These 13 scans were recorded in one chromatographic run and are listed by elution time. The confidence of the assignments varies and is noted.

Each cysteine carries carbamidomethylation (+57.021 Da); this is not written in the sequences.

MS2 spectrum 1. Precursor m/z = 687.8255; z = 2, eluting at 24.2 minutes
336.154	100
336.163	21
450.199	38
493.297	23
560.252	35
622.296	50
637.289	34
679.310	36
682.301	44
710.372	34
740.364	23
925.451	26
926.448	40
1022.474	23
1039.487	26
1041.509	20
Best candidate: DRNPNLSQNPGY
Certainty: 90%
Peak assignments:
ion	m/z
y3	336.154
y4	450.199
b10-NH3²⁺	560.252
prec-NH3²⁺	679.310
b6	710.372
b8	925.451
b9-NH3	1022.474
b9	1039.487

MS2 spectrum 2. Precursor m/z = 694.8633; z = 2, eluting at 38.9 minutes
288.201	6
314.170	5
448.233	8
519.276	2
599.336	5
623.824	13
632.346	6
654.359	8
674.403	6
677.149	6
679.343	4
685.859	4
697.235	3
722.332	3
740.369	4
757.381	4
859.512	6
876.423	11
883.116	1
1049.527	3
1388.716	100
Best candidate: AALEKDEIAWSR
Certainty: 90%
Peak assignments:
ion	m/z
internal ALE	314.170
y3	448.233
y4	519.276
y10²⁺	623.824
y5	632.346
prec-H2O²⁺	685.859
b7	757.381
y7	876.423
prec	1388.716

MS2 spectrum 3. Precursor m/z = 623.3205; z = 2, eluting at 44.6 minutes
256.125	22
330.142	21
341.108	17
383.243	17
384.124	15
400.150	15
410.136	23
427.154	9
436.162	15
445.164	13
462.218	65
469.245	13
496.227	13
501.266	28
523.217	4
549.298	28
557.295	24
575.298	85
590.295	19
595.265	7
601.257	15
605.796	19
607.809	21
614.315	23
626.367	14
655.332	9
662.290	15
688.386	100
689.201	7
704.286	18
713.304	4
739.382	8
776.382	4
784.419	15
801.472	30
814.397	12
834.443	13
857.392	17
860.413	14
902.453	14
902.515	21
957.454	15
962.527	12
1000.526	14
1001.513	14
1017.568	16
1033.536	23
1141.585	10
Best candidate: DNNTLLIADEK
Certainty: 99%
Peak assignments:
ion	m/z
internal NNT	330.142
b4-H2O	427.154
b4	445.164
y4	462.218
y5-H2O	557.295
y5	575.298
prec-H2O²⁺	614.315
y6	688.386
b7	784.419
y7	801.472
y8	902.515

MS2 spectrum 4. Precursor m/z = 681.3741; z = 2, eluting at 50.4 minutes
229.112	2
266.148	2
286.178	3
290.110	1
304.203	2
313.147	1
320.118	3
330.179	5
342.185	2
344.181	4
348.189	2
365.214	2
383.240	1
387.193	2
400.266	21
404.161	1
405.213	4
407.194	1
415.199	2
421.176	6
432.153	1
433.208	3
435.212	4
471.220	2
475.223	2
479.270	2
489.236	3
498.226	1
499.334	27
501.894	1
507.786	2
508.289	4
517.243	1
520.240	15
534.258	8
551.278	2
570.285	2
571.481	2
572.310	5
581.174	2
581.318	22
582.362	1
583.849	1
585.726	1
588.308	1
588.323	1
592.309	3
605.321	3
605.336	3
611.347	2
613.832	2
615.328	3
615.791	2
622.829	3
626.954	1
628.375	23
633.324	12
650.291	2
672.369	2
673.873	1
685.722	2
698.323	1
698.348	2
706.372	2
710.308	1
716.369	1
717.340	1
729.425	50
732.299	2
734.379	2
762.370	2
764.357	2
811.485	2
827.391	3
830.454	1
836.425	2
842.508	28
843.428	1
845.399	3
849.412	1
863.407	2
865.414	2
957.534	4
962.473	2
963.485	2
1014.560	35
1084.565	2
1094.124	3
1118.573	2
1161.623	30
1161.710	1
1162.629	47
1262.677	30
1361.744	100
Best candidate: ALYGRNLENRR
Certainty: 60%
Peak assignments:
ion	m/z
b3-H2O	330.179
b3	348.189
b4	405.213
y7²⁺	479.270
y8²⁺	507.786
prec-H2O²⁺	672.369
y7	957.534
y8	1014.560
prec	1361.744

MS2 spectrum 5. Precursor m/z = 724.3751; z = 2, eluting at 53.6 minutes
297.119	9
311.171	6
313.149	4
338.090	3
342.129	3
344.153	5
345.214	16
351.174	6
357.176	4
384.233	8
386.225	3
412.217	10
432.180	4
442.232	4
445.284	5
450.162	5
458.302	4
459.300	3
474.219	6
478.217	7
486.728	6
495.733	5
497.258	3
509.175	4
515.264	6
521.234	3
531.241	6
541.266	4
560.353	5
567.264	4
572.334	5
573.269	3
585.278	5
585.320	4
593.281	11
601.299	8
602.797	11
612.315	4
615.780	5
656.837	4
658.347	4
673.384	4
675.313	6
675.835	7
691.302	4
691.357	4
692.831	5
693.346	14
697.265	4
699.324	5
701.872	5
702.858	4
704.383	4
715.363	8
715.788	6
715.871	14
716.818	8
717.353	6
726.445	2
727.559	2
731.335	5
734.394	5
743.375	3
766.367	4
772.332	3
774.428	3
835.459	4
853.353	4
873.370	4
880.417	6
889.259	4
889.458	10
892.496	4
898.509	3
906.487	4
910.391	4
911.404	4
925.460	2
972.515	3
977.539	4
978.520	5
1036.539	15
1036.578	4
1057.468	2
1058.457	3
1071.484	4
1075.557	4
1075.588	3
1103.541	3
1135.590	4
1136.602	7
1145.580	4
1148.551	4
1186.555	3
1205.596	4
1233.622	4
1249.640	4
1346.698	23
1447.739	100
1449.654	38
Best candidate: TPNVFDNTTITPK
Certainty: 99%
Peak assignments:
ion	m/z
b3	313.149
y3	345.214
b4	412.217
y4	458.302
b5-H2O	541.266
prec-H2O²⁺	715.363
prec-NH3²⁺	715.871
y7	774.428
y8	889.458
y9	1036.539
b10	1103.541
y10	1135.590
b11-H2O	1186.555
y11	1249.640
y12	1346.698
prec	1447.739

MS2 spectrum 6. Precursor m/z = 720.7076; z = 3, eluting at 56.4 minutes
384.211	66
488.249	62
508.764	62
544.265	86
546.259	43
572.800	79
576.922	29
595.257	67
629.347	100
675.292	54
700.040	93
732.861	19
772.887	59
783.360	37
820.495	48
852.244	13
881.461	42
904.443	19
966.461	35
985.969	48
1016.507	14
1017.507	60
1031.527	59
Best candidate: RCNLMLDKIPTVPM[Oxidation]AQEK
Certainty: 60%
Peak assignments:
ion	m/z
y9²⁺	508.764
b4	544.265
b9²⁺	572.800
y11²⁺	629.347
y9	1016.507
b8	1031.527

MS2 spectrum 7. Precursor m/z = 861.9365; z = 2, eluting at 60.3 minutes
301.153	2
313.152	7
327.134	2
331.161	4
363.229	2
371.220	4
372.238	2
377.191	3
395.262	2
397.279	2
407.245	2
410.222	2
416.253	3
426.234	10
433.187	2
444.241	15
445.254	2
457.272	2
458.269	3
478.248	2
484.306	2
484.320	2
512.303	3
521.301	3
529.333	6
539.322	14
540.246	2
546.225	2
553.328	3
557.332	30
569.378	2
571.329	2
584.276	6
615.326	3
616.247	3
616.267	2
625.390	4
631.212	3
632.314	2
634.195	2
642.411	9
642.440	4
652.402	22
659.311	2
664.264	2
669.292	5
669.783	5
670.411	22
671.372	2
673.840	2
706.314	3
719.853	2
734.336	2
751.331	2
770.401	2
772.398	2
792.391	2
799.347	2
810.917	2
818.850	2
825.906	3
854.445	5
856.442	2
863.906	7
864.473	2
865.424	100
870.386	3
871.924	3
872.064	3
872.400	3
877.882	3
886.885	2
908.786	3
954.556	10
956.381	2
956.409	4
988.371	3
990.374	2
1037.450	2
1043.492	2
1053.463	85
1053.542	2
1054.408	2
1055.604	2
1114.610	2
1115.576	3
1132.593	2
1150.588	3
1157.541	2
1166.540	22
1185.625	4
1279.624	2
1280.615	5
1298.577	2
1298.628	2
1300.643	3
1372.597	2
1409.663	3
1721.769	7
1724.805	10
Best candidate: SVSGIIIPSYNDSNTR
Certainty: 90%
Peak assignments:
ion	m/z
b4-H2O	313.152
b4	331.161
internal GIII	397.279
a5	416.253
b5-H2O	426.234
b5	444.241
a6	529.333
b6-H2O	539.322
b6	557.332
b7-H2O	652.402
b7	670.411
y6	706.314
y8	956.409
y9	1053.463
y10	1166.540
y11	1279.624

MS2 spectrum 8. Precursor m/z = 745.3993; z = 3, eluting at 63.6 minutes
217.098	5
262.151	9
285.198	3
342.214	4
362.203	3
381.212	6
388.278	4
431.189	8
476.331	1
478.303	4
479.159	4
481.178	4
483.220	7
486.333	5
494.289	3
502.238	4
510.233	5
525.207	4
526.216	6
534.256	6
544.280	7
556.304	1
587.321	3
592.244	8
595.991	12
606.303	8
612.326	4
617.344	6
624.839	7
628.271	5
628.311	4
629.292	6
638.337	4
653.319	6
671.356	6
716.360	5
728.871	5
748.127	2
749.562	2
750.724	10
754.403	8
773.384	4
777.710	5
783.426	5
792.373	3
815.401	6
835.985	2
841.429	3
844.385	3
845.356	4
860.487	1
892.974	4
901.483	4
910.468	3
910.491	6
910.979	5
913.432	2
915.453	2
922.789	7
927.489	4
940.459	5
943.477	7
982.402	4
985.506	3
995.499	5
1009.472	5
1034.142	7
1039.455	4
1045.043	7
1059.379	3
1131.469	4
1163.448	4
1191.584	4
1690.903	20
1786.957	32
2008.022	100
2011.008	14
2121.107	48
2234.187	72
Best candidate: ILGMELANLKEERNEIYAK
Certainty: 90%
Peak assignments:
ion	m/z
y3	381.212
y4	494.289
b5	544.280
y5-NH3	606.303
b12²⁺	671.356
y15-H2O²⁺	901.483
y15²⁺	910.491
b16²⁺	927.489
y17-H2O²⁺	995.499
y14	1690.903
y17	2008.022
y18	2121.107
prec	2234.187

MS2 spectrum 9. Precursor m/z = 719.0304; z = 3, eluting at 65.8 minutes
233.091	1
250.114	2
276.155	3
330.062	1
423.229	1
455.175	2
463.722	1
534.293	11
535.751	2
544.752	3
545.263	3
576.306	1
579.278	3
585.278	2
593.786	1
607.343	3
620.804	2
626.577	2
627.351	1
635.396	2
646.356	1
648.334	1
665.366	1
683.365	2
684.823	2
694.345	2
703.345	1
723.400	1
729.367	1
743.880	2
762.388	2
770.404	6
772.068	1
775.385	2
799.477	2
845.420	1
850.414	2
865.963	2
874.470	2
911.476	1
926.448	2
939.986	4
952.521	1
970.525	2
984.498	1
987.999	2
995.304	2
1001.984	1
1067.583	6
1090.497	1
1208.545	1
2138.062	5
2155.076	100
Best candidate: YNFKDEKYPTVYLAFEK
Certainty: 90%
Peak assignments:
ion	m/z
a2	250.114
y2	276.155
y3	423.229
y9²⁺	534.293
b8-H2O²⁺	535.751
b8²⁺	544.752
y5	607.343
b11-NH3²⁺	684.823
y6	770.404
y14²⁺	865.963
y8-H2O	952.521
y8	970.525
y16-NH3²⁺	987.999
y9	1067.583
prec	2155.076

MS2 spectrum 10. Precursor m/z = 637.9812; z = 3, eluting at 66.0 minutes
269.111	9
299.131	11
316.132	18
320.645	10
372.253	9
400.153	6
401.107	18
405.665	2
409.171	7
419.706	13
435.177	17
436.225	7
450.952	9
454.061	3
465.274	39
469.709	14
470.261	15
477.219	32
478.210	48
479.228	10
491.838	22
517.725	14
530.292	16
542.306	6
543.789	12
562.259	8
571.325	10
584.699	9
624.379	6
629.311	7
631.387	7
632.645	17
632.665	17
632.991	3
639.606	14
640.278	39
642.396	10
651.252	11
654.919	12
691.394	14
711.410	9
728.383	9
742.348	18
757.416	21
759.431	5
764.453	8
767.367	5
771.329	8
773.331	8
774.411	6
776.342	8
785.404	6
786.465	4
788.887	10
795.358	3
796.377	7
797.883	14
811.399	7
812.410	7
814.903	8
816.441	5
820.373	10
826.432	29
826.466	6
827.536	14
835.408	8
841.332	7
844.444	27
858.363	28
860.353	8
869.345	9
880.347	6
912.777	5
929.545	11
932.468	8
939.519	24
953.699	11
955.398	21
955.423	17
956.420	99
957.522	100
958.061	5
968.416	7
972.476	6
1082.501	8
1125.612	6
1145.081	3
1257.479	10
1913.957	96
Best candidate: KTGIEIDSIPSMYGMNR
Certainty: 90%
Peak assignments:
ion	m/z
internal PSM	316.132
y5²⁺	320.645
b9-H2O²⁺	470.261
y4	477.219
y8²⁺	478.210
b6-H2O	624.379
y5	640.278
b7	757.416
y6	771.329
b8-H2O	826.432
y7-NH3	841.332
b8	844.444
y7	858.363
b9-H2O	939.519
y8	955.423
b9	957.522

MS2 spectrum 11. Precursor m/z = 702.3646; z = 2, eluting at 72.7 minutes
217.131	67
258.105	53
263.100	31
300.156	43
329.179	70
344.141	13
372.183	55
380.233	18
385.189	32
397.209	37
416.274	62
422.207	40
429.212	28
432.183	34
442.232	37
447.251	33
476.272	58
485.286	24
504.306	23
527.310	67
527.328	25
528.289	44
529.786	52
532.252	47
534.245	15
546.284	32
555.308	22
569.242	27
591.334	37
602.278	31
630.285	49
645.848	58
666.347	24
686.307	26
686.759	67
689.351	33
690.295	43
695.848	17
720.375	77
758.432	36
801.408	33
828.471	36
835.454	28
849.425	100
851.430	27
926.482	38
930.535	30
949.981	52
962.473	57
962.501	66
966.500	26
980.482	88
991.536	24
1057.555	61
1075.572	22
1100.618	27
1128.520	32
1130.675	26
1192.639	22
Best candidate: AADALLEEMTIAR
Certainty: 99%
Peak assignments:
ion	m/z
b3	258.105
internal DAL	300.156
b5	442.232
y9-NH3²⁺	529.786
b6	555.308
y5	591.334
b7-H2O	666.347
y6	720.375
y7	849.425
y8	962.501
y9-H2O	1057.555
y9	1075.572

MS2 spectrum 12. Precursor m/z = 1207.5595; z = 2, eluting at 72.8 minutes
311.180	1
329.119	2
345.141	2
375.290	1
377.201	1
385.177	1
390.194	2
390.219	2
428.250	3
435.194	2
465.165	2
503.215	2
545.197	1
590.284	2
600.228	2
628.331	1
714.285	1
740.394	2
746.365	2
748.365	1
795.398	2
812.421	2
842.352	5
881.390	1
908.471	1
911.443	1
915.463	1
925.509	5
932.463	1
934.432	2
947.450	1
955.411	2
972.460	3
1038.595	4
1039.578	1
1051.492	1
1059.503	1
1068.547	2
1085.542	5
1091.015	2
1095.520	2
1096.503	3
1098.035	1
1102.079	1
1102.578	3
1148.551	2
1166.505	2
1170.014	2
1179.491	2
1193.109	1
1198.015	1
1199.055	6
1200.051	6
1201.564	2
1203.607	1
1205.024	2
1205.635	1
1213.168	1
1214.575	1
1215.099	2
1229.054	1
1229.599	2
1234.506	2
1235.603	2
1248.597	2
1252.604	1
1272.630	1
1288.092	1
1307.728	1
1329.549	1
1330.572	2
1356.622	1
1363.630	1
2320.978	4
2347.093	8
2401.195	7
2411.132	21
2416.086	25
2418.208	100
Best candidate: QSEASNLEIIYDGNDFDIDQK
Certainty: 90%
Peak assignments:
ion	m/z
b3	345.141
y3	390.194
b5	503.215
b6-NH3	600.228
y6-NH3	748.365
b8-NH3	842.352
y16-H2O²⁺	947.450
b9	972.460
b10	1085.542
y19-H2O²⁺	1091.015
y10	1166.505
prec-NH3²⁺	1199.055
b11	1248.597
y11	1329.549
b12	1363.630

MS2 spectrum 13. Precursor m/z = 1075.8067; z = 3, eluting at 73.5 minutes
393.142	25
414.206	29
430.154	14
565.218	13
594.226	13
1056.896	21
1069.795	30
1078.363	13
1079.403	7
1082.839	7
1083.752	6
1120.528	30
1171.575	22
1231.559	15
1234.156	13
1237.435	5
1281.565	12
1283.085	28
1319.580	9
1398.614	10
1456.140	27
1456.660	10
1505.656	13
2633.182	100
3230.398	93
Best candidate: AENDYATEDFMMWYVAEQREEEKNAR
Certainty: 60%
Peak assignments:
ion	m/z
internal EQR	414.206
b4	430.154
prec-H2O³⁺	1069.795
y20²⁺	1281.565
y22²⁺	1398.614
y23²⁺	1456.140

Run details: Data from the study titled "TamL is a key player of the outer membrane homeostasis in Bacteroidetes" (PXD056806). The analysed material came from Flavobacterium johnsoniae. Experimental condition: medium: CYE medium. Protein cleavage by trypsin. Data were collected on timsTOF Pro.